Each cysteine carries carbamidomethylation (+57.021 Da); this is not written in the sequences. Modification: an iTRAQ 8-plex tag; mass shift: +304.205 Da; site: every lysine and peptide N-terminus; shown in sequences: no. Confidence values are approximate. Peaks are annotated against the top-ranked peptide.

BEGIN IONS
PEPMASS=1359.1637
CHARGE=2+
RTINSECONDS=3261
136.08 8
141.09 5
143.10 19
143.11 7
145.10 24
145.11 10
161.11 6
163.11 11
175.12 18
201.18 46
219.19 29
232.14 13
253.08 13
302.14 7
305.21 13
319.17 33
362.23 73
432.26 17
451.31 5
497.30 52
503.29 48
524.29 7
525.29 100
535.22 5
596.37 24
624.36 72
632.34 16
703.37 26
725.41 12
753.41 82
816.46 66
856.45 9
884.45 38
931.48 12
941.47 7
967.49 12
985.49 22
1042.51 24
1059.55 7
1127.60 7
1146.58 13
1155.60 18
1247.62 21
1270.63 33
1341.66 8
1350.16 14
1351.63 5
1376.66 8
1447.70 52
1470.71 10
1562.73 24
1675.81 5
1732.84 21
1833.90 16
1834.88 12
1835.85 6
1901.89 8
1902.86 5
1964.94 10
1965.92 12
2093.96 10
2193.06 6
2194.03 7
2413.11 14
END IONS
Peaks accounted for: 175.12 [y1+] | 232.14 [y2+] | 319.17 [y3+] | 432.26 [y4+] | 503.29 [y5+] | 632.34 [y6+] | 703.37 [y7+] | 816.46 [y8+] | 931.48 [y9+] | 1059.55 [y10+] | 1146.58 [y11+] | 1247.62 [y12+] | 1376.66 [y13+] | 1447.70 [y14+] | 1562.73 [y15+] | 1675.81 [y16+] | 1732.84 [y17+] | 1833.90 [y18+] | 2093.96 [y20+] | 362.23 [b1+] | 525.29 [b2+] | 624.36 [b3+] | 753.41 [b4+] | 884.45 [b5+] | 985.49 [b6+] | 1042.51 [b7+] | 1155.60 [b8+] | 1270.63 [b9+] | 1341.66 [b10+] | 1470.71 [b11+] | 1901.89 [b15+] | 302.14 [y3-NH3+] | 967.49 [b6-H2O+] | 497.30 [a2+] | 596.37 [a3+] | 725.41 [a4+] | 856.45 [a5+] | 1127.60 [a8+] | 1350.16 [p-H2O++] | 136.08 [imm. Y] | 305.21 [intact tag]
Rank 1: GYVEMTGIDAETSQDIAEAISGR [99%]
Modifications: only the fixed ones
Chemical formula: C107[13C]7H185N30[15N]O43S
Calculated monoisotopic mass: 2716.3168 Da
Error: -1.5 ppm
Explained intensity: 80%
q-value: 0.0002
Species: Penaeus vannamei
Measured neutral mass: 2716.313 Da

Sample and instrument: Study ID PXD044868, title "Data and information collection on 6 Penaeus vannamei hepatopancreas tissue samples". Sample: Penaeus vannamei. Experimental condition: material: hepatopancreas; treatment: white spot syndrome virus infection; time: 12 h post infection. The peptides come from proteins digested with trypsin. The mass spectrometer was Q Exactive HF.